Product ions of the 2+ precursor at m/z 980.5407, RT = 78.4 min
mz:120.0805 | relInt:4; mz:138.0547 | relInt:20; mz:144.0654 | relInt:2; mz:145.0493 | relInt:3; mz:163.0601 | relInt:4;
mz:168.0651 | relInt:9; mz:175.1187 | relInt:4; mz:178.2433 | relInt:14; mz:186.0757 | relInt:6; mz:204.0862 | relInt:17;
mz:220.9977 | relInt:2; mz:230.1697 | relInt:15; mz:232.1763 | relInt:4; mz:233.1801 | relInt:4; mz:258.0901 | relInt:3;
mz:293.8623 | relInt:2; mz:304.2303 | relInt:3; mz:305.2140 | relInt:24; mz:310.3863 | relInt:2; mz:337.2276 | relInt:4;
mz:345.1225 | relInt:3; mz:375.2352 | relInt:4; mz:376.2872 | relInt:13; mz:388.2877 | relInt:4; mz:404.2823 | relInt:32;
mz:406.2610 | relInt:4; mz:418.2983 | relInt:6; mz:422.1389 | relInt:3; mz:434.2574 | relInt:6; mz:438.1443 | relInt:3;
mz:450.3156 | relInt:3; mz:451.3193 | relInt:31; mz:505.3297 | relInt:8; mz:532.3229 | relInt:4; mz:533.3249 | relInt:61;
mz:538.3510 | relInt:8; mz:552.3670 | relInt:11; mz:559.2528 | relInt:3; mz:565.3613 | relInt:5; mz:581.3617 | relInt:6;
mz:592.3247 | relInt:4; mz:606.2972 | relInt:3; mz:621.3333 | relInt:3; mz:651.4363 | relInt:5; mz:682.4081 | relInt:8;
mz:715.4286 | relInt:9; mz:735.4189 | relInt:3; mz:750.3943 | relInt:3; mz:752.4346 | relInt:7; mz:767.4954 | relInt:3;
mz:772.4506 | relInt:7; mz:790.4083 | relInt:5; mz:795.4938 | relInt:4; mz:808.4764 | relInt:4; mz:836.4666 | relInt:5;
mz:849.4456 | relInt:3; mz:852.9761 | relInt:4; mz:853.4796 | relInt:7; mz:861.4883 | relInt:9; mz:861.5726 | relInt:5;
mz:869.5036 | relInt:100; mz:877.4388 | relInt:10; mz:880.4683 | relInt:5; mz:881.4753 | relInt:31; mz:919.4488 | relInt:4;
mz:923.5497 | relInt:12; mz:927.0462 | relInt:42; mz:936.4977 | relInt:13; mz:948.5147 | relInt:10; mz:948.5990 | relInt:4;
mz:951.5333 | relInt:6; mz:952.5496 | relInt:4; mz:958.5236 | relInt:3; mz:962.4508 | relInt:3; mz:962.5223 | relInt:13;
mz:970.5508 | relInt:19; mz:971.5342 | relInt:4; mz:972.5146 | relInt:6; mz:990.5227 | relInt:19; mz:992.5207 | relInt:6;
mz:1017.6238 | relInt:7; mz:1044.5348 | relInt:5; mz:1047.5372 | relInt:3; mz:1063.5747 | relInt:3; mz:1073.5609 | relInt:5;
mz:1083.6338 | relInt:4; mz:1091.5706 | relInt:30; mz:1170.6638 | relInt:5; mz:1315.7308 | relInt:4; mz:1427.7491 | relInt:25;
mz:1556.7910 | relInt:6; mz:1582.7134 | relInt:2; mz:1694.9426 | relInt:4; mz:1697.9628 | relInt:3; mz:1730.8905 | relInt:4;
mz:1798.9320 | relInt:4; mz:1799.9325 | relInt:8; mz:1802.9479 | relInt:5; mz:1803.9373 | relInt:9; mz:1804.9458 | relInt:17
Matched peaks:
451.3193,y1+
552.3670,y2+
715.4286,y3+
772.4506,y4+
869.5036,y5+
970.5508,y6+
1083.6338,y7+
1170.6638,y8+
1427.7491,y10+
1556.7910,y11+
404.2823,b1+
533.3249,b2+
790.4083,b4+
877.4388,b5+
990.5227,b6+
1091.5706,b7+
972.5146,b6-H2O+
1073.5609,b7-H2O+
376.2872,a1+
505.3297,a2+
849.4456,a5+
962.5223,a6+
1063.5747,a7+
971.5342,parent-H2O++
258.0901,int(PC(cam))
345.1225,int(PC(cam)S)
559.2528,int(PC(cam)SLT)
305.2140,tag ion
Match: (tmtpro)-VEPC(cam)SLTPGYTK(tmtpro)
ID confidence: near certain, 99%
Not ruled out: none in contention
PTMs: a TMTpro tag on the N-terminus, carbamidomethylation on C4 and a TMTpro tag on K12
Elemental formula: C75[13C]14H144N16[15N]4O26S
Calculated monoisotopic mass: 1959.0632 Da
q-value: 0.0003
Protein: Elongator complex protein 4 (ELP4, Q96EB1)
Residues: 215-226
Residues the ladder does not order: P3-C4

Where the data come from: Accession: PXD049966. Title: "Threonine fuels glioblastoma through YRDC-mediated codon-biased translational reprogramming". The biological material was derived from Homo sapiens. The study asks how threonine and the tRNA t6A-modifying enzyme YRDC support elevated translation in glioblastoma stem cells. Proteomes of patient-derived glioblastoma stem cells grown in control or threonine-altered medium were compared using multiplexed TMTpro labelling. Conditions of this sample: strain: GSC456; material: glioblastoma stem cells; health: glioblastoma; fraction: 04. Enzyme: trypsin. Instrument and fragmentation method: Orbitrap Fusion Lumos, HCD.